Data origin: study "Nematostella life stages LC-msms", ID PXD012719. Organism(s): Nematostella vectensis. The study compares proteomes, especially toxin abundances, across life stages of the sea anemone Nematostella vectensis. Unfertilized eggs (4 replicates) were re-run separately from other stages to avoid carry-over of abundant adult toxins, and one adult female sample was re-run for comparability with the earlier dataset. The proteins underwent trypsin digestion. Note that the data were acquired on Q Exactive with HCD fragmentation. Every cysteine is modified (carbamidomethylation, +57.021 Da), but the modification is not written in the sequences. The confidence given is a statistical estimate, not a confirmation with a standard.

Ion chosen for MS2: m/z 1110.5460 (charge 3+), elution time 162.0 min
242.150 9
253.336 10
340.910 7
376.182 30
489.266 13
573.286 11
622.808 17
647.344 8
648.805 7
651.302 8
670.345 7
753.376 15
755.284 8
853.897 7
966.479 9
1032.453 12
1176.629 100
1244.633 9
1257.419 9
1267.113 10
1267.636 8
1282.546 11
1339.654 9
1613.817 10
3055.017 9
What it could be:
#1 VTAEQTSWELVCSLLGESYPINVTYIGDGK | 0.90
Elemental formula: C148H229N35O50S; Calculated monoisotopic mass: 3328.6173 Da; Precursor error: -0.3 ppm; Intensity explained: 55%; Bonds covered: 8 of 29; From protein: Propionyl-CoA carboxylase alpha chain, mitochondrial (NEMVEDRAFT_v1g171935, A7SLP5); Location: 529-558; Neutral mass: 3328.616 Da; Order not shown by the fragments: V1-E9, L10-V11, C12-S18, P20-I21, N22-V23, T24-Y25, G27-K30
Marked peaks: 376.182 is y4; 489.266 is y5; 753.376 is y7; 966.479 is y9; 1176.629 is y11; 670.345 is y12^2+; 1032.453 is b9; 1244.633 is b11